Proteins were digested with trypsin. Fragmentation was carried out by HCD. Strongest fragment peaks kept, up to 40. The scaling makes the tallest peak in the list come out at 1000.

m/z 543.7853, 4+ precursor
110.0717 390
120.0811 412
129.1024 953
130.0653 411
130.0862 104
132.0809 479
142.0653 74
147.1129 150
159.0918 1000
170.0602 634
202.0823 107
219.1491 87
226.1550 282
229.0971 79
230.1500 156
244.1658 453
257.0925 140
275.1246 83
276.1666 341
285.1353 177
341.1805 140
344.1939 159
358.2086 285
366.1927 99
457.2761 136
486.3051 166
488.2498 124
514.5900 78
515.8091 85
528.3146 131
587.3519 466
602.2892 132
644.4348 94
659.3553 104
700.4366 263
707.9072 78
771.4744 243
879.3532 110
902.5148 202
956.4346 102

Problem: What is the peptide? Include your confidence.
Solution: WSNSFHHFVKMALTKNPK (confidence 99%)

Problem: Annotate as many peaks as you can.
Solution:
* 110.0717 = imm(H)
* 120.0811 = imm(F)
* 129.1024 = y1-H2O
* 130.0862 = y1-NH3
* 147.1129 = y1
* 159.0918 = imm(W)
* 202.0823 = int SN
* 226.1550 = y2-H2O
* 230.1500 = int TK
* 244.1658 = y2
* 275.1246 = int HH
* 285.1353 = int FH
* 341.1805 = y3-NH3
* 344.1939 = int TKN
* 358.2086 = y3
* 457.2761 = int LTKN
* 486.3051 = y4
* 515.8091 = y9 2+
* 587.3519 = y5
* 700.4366 = y6
* 771.4744 = y7
* 879.3532 = b7-NH3
* 902.5148 = y8

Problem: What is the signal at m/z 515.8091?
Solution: At m/z 515.8091 the ion is y9 2+, which denotes the last 9 residues (KMALTKNPK), charge 2+.

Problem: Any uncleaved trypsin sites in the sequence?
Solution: 2: after K10 and K15.